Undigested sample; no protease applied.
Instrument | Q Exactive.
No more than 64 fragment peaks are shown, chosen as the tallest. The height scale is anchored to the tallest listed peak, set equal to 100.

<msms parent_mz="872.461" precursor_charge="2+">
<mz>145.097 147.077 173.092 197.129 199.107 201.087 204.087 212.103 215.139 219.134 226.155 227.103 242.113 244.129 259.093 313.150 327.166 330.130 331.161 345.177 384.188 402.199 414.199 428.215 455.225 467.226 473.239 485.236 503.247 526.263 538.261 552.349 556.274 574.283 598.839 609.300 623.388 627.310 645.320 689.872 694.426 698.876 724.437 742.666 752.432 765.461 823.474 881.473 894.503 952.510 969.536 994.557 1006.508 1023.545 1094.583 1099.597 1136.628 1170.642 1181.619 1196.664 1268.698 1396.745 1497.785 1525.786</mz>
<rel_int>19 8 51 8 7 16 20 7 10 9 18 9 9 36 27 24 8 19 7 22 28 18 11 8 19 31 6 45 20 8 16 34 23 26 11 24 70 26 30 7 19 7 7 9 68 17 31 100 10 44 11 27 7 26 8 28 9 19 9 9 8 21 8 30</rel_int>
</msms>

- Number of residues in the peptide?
  18 residues in total.

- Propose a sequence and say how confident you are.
  TAATSAAAPKVNLAEEIS
Chance of being right: 0.99
Could also be: none

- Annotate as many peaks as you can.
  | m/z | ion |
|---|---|
| 145.097 | a2 |
| 173.092 | b2 |
| 219.134 | y2 |
| 244.129 | b3 |
| 327.166 | b4-H2O |
| 330.130 | int(AEE) |
| 331.161 | int(AATS) |
| 345.177 | b4 |
| 414.199 | b5-H2O |
| 428.215 | int(NLAE) |
| 485.236 | b6-H2O |
| 503.247 | b6 |
| 552.349 | int(PKVNL) |
| 556.274 | b7-H2O |
| 574.283 | b7 |
| 598.839 | b13²⁺ |
| 623.388 | int(PKVNLA) |
| 627.310 | b8-H2O |
| 645.320 | b8 |
| 689.872 | b15-H2O²⁺ |
| 698.876 | b15²⁺ |
| 952.510 | b11-NH3 |
| 969.536 | b11 |
| 1099.597 | y10 |
| 1170.642 | y11 |
| 1196.664 | b13 |
| 1396.745 | b15 |
| 1497.785 | a16 |
| 1525.786 | b16 |